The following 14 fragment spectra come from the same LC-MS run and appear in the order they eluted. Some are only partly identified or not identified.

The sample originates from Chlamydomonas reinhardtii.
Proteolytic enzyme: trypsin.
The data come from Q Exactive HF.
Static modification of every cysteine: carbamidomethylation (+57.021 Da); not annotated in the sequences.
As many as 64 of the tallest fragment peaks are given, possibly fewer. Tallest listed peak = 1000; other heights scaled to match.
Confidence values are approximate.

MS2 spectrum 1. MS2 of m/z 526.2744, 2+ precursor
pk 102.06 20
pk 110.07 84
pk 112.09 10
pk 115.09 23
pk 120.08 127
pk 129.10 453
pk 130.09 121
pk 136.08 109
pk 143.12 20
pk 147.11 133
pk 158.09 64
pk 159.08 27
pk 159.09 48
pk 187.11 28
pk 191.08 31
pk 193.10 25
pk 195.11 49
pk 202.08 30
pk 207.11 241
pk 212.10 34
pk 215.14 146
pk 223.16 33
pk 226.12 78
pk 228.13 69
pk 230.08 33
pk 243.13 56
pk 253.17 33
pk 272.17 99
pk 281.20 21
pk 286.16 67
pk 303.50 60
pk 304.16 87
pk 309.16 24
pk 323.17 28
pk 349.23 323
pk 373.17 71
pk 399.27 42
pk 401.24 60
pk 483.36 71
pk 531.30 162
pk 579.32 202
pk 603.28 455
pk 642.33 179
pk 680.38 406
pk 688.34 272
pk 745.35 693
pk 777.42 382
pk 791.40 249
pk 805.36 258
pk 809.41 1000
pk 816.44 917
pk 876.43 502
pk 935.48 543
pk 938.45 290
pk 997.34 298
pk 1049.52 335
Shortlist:
1. LEETYGLAR (0.75)
2. something else (0.25)
Measured neutral mass: 1050.534 Da
Peak identities:
pk 102.06 20 E immonium
pk 110.07 84 n/a
pk 112.09 10 R-NH3 immonium
pk 115.09 23 n/a
pk 120.08 127 n/a
pk 129.10 453 n/a
pk 130.09 121 n/a
pk 136.08 109 Y immonium
pk 143.12 20 n/a
pk 147.11 133 n/a
pk 158.09 64 y_1-NH3
pk 159.08 27 n/a
pk 159.09 48 n/a
pk 187.11 28 n/a
pk 191.08 31 n/a
pk 193.10 25 n/a
pk 195.11 49 n/a
pk 202.08 30 n/a
pk 207.11 241 n/a
pk 212.10 34 n/a
pk 215.14 146 a_2
pk 223.16 33 n/a
pk 226.12 78 n/a
pk 228.13 69 n/a
pk 230.08 33 n/a
pk 243.13 56 b_2
pk 253.17 33 n/a
pk 272.17 99 n/a
pk 281.20 21 n/a
pk 286.16 67 n/a
pk 303.50 60 n/a
pk 304.16 87 n/a
pk 309.16 24 n/a
pk 323.17 28 n/a
pk 349.23 323 n/a
pk 373.17 71 n/a
pk 399.27 42 n/a
pk 401.24 60 n/a
pk 483.36 71 n/a
pk 531.30 162 n/a
pk 579.32 202 y_5
pk 603.28 455 n/a
pk 642.33 179 n/a
pk 680.38 406 y_6
pk 688.34 272 n/a
pk 745.35 693 n/a
pk 777.42 382 n/a
pk 791.40 249 y_7-H2O
pk 805.36 258 n/a
pk 809.41 1000 y_7
pk 816.44 917 n/a
pk 876.43 502 n/a
pk 935.48 543 n/a
pk 938.45 290 y_8
pk 997.34 298 n/a
pk 1049.52 335 n/a

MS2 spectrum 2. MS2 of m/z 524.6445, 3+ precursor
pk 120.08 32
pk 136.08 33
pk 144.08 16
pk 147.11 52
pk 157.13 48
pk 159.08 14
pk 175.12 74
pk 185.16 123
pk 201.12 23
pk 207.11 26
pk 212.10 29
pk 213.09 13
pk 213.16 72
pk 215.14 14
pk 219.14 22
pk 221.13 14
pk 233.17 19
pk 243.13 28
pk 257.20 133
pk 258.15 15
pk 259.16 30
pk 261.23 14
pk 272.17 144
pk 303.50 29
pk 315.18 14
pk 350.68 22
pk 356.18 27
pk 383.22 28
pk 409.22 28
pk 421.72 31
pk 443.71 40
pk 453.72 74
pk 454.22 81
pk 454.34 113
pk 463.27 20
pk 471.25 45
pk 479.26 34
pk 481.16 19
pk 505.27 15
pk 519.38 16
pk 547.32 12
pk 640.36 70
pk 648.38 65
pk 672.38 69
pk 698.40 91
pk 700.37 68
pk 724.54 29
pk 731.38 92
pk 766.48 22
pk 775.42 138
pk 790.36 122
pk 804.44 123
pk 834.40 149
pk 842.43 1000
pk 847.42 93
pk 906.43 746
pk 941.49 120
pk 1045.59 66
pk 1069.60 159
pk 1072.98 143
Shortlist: no confident match
Measured neutral mass: 1570.912 Da

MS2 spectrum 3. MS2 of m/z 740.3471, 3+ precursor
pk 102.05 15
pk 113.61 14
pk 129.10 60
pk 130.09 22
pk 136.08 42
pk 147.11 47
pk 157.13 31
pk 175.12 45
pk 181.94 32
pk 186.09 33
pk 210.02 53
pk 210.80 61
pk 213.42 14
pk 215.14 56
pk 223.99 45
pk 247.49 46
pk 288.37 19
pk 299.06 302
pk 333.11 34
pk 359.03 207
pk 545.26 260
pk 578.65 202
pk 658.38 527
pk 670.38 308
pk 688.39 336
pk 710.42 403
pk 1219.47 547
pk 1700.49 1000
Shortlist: unidentified
Measured neutral mass: 2218.019 Da

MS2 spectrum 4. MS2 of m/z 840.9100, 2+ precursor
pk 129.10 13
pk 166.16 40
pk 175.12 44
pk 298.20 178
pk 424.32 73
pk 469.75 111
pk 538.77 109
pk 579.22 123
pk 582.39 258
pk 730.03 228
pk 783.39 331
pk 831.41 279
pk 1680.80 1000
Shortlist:
1. VPARQCADMMKAFR (0.60)
2. something else (0.40)
Measured neutral mass: 1679.805 Da
Peak identities:
pk 129.10 13 n/a
pk 166.16 40 n/a
pk 175.12 44 y_1
pk 298.20 178 n/a
pk 424.32 73 n/a
pk 469.75 111 n/a
pk 538.77 109 n/a
pk 579.22 123 n/a
pk 582.39 258 n/a
pk 730.03 228 n/a
pk 783.39 331 b_7
pk 831.41 279 n/a
pk 1680.80 1000 n/a

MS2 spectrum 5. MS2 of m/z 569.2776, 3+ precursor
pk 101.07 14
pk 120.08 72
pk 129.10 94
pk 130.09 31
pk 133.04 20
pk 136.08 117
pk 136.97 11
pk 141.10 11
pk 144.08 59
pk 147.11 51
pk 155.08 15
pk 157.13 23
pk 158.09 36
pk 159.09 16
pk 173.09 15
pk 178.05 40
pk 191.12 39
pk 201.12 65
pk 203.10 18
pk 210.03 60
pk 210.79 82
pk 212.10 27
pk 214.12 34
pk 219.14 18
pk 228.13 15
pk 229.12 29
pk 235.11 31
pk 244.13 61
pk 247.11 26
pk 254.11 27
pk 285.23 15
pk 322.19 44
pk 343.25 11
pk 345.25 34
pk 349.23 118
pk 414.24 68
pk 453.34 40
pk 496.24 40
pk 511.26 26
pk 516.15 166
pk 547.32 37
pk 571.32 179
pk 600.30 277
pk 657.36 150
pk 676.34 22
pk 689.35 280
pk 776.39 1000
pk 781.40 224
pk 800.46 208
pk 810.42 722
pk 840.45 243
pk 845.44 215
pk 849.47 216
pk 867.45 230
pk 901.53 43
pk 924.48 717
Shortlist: no reliable match
Measured neutral mass: 1704.811 Da

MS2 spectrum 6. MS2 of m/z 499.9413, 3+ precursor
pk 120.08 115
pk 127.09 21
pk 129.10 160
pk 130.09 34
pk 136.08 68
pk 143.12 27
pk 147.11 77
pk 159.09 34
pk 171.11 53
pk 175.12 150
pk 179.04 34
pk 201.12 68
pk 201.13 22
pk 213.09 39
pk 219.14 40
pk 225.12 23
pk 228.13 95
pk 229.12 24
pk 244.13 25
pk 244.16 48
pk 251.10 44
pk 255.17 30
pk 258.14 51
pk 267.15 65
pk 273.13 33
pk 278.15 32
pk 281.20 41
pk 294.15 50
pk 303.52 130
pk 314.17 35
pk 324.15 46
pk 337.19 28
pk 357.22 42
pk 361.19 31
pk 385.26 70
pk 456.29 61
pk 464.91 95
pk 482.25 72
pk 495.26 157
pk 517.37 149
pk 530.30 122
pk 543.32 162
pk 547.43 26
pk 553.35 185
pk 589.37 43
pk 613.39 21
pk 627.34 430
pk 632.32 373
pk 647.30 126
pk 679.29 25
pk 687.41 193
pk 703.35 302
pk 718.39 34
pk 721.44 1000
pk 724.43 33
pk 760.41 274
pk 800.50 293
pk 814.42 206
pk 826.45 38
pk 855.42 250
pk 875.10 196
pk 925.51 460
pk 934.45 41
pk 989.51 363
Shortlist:
1. IGGLPAPDVIRDM[+15.9949]K (0.60)
2. something else (0.40)
Measured neutral mass: 1496.802 Da
Peak identities:
pk 120.08 115 n/a
pk 127.09 21 n/a
pk 129.10 160 y_1-H2O
pk 130.09 34 y_1-NH3
pk 136.08 68 n/a
pk 143.12 27 a_2
pk 147.11 77 y_1
pk 159.09 34 n/a
pk 171.11 53 b_2
pk 175.12 150 n/a
pk 179.04 34 n/a
pk 201.12 68 n/a
pk 201.13 22 n/a
pk 213.09 39 n/a
pk 219.14 40 n/a
pk 225.12 23 n/a
pk 228.13 95 b_3
pk 229.12 24 n/a
pk 244.13 25 n/a
pk 244.16 48 n/a
pk 251.10 44 n/a
pk 255.17 30 n/a
pk 258.14 51 n/a
pk 267.15 65 n/a
pk 273.13 33 n/a
pk 278.15 32 n/a
pk 281.20 41 n/a
pk 294.15 50 y_2
pk 303.52 130 n/a
pk 314.17 35 n/a
pk 324.15 46 n/a
pk 337.19 28 n/a
pk 357.22 42 n/a
pk 361.19 31 n/a
pk 385.26 70 n/a
pk 456.29 61 n/a
pk 464.91 95 n/a
pk 482.25 72 n/a
pk 495.26 157 y_8^2
pk 517.37 149 n/a
pk 530.30 122 n/a
pk 543.32 162 n/a
pk 547.43 26 n/a
pk 553.35 185 n/a
pk 589.37 43 n/a
pk 613.39 21 n/a
pk 627.34 430 n/a
pk 632.32 373 n/a
pk 647.30 126 n/a
pk 679.29 25 n/a
pk 687.41 193 n/a
pk 703.35 302 n/a
pk 718.39 34 n/a
pk 721.44 1000 n/a
pk 724.43 33 n/a
pk 760.41 274 n/a
pk 800.50 293 n/a
pk 814.42 206 n/a
pk 826.45 38 n/a
pk 855.42 250 n/a
pk 875.10 196 n/a
pk 925.51 460 y_8-CH4SO
pk 934.45 41 n/a
pk 989.51 363 y_8

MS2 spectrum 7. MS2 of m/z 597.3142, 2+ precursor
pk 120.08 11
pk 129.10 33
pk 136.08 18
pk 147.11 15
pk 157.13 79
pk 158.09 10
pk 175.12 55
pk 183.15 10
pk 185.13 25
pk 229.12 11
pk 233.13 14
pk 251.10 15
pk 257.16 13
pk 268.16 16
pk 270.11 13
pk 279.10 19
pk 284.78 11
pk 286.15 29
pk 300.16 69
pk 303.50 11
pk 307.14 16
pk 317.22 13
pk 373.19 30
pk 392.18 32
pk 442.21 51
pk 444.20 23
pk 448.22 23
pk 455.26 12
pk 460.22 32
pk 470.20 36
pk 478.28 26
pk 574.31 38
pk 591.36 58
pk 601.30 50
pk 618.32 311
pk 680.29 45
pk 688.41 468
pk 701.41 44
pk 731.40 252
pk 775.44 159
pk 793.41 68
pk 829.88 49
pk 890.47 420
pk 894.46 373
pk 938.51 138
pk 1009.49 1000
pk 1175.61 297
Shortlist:
1. AIDYLNTLDR (0.75)
2. something else (0.25)
Measured neutral mass: 1192.614 Da
Peak identities:
pk 120.08 11 n/a
pk 129.10 33 n/a
pk 136.08 18 Y immonium
pk 147.11 15 n/a
pk 157.13 79 a_2
pk 158.09 10 y_1-NH3
pk 175.12 55 y_1
pk 183.15 10 n/a
pk 185.13 25 b_2
pk 229.12 11 int ID
pk 233.13 14 n/a
pk 251.10 15 int DY-CO
pk 257.16 13 n/a
pk 268.16 16 n/a
pk 270.11 13 n/a
pk 279.10 19 int DY
pk 284.78 11 n/a
pk 286.15 29 n/a
pk 300.16 69 b_3
pk 303.50 11 n/a
pk 307.14 16 n/a
pk 317.22 13 n/a
pk 373.19 30 n/a
pk 392.18 32 int IDY
pk 442.21 51 n/a
pk 444.20 23 n/a
pk 448.22 23 n/a
pk 455.26 12 n/a
pk 460.22 32 n/a
pk 470.20 36 n/a
pk 478.28 26 n/a
pk 574.31 38 n/a
pk 591.36 58 n/a
pk 601.30 50 y_5-NH3
pk 618.32 311 y_5
pk 680.29 45 n/a
pk 688.41 468 n/a
pk 701.41 44 n/a
pk 731.40 252 y_6
pk 775.44 159 n/a
pk 793.41 68 n/a
pk 829.88 49 n/a
pk 890.47 420 n/a
pk 894.46 373 y_7
pk 938.51 138 n/a
pk 1009.49 1000 y_8
pk 1175.61 297 n/a

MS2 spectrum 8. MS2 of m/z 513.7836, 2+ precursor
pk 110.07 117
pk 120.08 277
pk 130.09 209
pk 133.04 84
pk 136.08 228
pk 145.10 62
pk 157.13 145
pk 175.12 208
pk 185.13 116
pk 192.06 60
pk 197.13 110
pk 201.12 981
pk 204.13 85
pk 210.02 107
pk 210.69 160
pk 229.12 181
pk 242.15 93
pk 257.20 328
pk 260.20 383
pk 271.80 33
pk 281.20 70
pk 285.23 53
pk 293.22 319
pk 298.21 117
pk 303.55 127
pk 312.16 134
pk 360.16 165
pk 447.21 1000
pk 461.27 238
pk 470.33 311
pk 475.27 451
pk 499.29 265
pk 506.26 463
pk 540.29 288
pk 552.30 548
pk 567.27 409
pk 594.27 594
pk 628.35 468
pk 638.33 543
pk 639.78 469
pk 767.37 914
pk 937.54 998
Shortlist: none found
Measured neutral mass: 1025.553 Da

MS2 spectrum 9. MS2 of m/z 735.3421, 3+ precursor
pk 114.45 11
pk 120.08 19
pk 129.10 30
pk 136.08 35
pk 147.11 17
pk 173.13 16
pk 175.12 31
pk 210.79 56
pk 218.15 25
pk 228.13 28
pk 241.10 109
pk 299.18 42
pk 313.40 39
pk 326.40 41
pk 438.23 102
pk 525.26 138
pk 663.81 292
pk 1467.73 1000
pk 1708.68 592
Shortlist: no peptide assigned
Measured neutral mass: 2203.004 Da

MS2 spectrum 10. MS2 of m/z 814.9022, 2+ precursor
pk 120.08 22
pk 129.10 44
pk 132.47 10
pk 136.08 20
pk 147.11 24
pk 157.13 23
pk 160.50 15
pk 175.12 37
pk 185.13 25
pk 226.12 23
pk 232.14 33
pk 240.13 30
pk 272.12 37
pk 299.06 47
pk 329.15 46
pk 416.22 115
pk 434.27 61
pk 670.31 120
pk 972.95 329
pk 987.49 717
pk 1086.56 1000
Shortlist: none found
Measured neutral mass: 1627.790 Da

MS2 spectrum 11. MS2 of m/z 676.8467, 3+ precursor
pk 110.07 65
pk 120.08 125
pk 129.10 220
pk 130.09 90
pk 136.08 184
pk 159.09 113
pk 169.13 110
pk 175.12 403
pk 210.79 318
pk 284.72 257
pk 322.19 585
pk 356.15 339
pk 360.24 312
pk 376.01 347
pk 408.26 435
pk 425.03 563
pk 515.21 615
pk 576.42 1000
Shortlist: not identified
Measured neutral mass: 2027.518 Da

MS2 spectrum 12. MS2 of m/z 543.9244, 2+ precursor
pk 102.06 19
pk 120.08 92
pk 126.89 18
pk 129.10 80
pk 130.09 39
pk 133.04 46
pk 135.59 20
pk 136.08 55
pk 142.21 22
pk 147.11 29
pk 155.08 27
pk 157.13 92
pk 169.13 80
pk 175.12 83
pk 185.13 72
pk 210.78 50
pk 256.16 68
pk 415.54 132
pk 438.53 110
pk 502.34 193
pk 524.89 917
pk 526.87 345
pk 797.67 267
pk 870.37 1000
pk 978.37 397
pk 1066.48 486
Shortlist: no peptide assigned
Measured neutral mass: 1085.834 Da

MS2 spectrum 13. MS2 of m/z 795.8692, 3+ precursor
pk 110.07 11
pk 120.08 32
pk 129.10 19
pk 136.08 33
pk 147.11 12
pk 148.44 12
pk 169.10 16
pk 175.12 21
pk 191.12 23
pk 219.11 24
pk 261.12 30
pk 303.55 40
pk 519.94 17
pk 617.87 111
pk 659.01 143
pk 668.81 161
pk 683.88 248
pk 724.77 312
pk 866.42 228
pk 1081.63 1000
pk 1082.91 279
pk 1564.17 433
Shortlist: no confident match
Measured neutral mass: 2384.586 Da

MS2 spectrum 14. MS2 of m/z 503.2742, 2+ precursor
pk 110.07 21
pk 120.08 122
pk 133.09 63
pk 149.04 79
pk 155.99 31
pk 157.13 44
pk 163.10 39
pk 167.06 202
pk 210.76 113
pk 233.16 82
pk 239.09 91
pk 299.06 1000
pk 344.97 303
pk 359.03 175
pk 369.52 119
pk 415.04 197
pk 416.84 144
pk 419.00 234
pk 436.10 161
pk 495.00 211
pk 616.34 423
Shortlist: unknown
Measured neutral mass: 1004.534 Da